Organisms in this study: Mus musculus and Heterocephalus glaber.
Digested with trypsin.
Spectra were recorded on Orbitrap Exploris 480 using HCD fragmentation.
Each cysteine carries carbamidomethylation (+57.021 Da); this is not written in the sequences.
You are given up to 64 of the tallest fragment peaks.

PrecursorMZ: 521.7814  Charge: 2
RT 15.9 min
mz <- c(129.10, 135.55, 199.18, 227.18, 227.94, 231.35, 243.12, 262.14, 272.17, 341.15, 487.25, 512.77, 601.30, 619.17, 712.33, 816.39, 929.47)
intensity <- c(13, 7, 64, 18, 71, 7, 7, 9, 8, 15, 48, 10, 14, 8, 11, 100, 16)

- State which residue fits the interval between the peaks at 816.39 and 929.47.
  The separation is 113.08, consistent with leucine or isoleucine (L/I) at residue mass 113.08.

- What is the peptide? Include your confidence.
  - LLSQNPQDK, probability 99%

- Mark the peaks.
  262.14  y2
487.25  y4
601.30  y5
816.39  y7
929.47  y8
227.18  b2
129.10  y1-H2O
712.33  y6-NH3
199.18  a2
512.77  precursor-H2O^2
341.15  PQD internal

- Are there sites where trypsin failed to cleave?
  No.

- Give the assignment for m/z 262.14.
  The signal at m/z 262.14 is annotated y2: the last 2 residues (DK), charge 1+.

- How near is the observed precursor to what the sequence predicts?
  m/z calculated: 521.7800. Resulting error: +2.7 ppm.

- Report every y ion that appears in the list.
  y2, y4, y5, y7 and y8.